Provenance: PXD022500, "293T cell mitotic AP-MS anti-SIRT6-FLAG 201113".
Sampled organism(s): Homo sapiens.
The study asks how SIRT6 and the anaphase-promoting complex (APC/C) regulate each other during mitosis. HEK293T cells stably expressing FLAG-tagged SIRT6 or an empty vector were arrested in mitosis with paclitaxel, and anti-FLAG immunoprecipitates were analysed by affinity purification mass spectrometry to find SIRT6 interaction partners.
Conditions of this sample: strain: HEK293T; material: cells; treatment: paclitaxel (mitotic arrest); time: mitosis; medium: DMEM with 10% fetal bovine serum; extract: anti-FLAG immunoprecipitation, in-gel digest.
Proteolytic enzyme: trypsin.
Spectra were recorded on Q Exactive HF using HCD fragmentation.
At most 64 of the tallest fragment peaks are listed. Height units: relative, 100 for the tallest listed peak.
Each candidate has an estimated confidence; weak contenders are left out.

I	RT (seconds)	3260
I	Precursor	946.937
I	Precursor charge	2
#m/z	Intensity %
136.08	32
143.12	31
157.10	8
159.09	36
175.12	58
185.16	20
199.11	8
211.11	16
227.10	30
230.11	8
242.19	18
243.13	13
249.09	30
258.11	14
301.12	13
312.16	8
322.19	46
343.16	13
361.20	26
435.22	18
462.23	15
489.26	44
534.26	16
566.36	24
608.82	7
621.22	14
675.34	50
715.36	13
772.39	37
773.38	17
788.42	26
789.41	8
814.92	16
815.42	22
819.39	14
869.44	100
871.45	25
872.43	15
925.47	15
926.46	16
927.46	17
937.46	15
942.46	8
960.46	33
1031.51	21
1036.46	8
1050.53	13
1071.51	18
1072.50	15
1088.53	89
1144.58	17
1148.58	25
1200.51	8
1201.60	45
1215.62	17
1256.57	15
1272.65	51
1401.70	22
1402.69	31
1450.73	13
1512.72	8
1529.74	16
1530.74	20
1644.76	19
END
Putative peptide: M[Oxidation]TDQEAIQD[Carbamidomethyl]LWQWR
How sure: 90%
Elemental formula: C82H121N23O27S
Calculated mass: 1891.8523 Da
Bonds covered: 12 of 13
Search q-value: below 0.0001
Organism: Homo sapiens
Residues the ladder does not order: M1-T2
Fragment ions:
imm W: 159.09
y1: 175.12
QE-CO internal: 230.11
b2: 249.09
QE internal: 258.11
QD[Carbamidomethyl] internal: 301.12
y2: 361.20
y3: 489.26
b5: 621.22
y4: 675.34
y5: 788.42
y6-H2O: 942.46
y6: 960.46
y7-NH3: 1071.51
y7: 1088.53
b10-H2O: 1200.51
y8: 1201.60
y9: 1272.65
y10: 1401.70
y10 13C: 1402.69
y11-NH3: 1512.72
y11: 1529.74
y11 13C: 1530.74
y12: 1644.76